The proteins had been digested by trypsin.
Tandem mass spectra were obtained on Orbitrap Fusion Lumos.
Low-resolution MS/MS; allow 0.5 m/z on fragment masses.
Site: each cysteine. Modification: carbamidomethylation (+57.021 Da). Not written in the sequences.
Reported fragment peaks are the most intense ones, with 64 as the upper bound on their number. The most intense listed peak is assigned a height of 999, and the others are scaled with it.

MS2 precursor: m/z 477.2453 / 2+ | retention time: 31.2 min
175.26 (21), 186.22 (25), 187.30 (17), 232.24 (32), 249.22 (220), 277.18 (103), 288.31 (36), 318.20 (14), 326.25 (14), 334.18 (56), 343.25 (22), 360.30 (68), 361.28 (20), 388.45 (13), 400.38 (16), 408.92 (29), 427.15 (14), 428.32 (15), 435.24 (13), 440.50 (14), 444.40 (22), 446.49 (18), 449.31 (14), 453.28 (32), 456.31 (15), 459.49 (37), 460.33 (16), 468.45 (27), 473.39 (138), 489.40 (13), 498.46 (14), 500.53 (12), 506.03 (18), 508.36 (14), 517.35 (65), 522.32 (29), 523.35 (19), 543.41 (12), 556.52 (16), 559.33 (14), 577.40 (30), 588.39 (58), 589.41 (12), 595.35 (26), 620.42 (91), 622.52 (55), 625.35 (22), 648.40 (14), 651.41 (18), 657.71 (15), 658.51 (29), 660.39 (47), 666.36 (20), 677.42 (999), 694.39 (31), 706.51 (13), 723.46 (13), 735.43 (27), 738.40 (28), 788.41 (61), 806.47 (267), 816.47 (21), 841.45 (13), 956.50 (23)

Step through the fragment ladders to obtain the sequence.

The precursor appears at m/z 477.2453 with charge 2+; its neutral mass is 952.476 Da.

y-ion series, C-terminus onward, starting at 19.018 (water plus a proton):
y1 175.26: +156.24 = R
y2 232.24: +56.98 = G
y3 360.30: +128.06 = K/Q
y4 473.39: +113.09 = L/I
y5 620.42: +147.03 = F
y6 677.42: +57.00 = G
y7 806.47: +129.05 = E
Going from the last y ion to the whole peptide (MH+): 147.01 = F

Here is the b series, read from the N-terminus and starting from a proton (1.007):
b2 277.18: +276.17 = a gap that fits E + F, or E + M(+15.99), or L/I + Y (order open)
b3 334.18: +57.00 = G

Peptide match FEGFLQGR; calc. mass 952.477 Da. The mass differences alone cannot distinguish L from I or K from Q.

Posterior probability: 0.99
Fragment annotation:
175.26  y1
232.24  y2
249.22  a2
277.18  b2
334.18  b3
343.25  y3-NH3
360.30  y3
361.28  y3 isotope
453.28  a4
468.45  parent-H2O(2+)
473.39  y4
620.42  y5
660.39  y6-NH3
677.42  y6
694.39  a6
788.41  y7-H2O
806.47  y7